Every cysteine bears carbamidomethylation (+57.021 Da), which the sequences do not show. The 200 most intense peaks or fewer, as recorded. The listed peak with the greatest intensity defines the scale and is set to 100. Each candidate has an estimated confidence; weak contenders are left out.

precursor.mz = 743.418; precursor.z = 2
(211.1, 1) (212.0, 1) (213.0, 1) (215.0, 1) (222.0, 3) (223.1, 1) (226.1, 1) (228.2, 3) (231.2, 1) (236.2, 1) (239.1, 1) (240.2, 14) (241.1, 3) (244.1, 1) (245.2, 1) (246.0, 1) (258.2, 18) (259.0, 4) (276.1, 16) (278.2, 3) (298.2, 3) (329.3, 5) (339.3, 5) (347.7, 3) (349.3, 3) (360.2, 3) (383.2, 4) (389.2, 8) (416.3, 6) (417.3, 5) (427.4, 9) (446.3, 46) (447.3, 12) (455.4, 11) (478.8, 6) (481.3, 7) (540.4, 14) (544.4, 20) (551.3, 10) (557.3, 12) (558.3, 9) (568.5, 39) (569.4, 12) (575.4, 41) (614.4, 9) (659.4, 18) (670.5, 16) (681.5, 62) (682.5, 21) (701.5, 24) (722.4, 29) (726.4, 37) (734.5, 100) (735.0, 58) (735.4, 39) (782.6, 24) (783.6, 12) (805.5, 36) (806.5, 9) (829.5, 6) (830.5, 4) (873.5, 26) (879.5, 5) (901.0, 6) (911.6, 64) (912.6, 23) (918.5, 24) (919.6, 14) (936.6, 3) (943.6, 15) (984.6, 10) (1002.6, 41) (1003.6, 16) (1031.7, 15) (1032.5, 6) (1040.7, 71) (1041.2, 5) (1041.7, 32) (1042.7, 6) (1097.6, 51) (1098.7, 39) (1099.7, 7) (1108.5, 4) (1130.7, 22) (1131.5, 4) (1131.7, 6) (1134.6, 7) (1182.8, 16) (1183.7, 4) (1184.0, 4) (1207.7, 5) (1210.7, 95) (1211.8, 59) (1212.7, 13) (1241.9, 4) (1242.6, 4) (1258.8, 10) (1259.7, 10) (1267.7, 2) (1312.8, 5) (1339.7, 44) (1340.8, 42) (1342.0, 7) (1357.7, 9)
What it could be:
1. ARQVLLTEEGIEK (very high, 99%)
PTMs: none; Intensity explained: 65%; Bonds covered: 11 of 12; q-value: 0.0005; Protein match: Preprotein translocase subunit SecA (BAE30_07450, A0A1E7YVY4); Residues: 258-270; Observed mass: 1484.821 Da
Annotated peaks: 276.1 = y2; 389.2 = y3; 446.3 = y4; 575.4 = y5; 805.5 = y7; 918.5 = y8; 1031.7 = y9; 1130.7 = y10; 1258.8 = y11; 228.2 = b2; 455.4 = b4; 568.5 = b5; 681.5 = b6; 782.6 = b7; 911.6 = b8; 1040.7 = b9; 1097.6 = b10; 1210.7 = b11; 1339.7 = b12; 670.5 = b12++; 258.2 = y2-H2O; 339.3 = b3-NH3; 551.3 = b5-NH3; 427.4 = a4; 540.4 = a5; 1182.8 = a11; 734.5 = prec-H2O++; 447.3 = y4 iso1; 569.4 = b5 iso1; 682.5 = b6 iso1; 783.6 = b7 iso1; 806.5 = y7 iso1; 912.6 = b8 iso1; 919.6 = y8 iso1; 1032.5 = y9 iso1; 1098.7 = b10 iso1; 1131.5 = y10 iso1; 1211.8 = b11 iso1; 1340.8 = b12 iso1

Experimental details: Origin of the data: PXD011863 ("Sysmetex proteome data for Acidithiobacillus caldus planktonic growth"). Material from Acidithiobacillus caldus was analysed. Recorded for this sample: material: planktonic cells. Digestion of the proteins employed trypsin. The experiment used LTQ Orbitrap Elite as its mass spectrometer. Fragment tolerance: 0.5 m/z.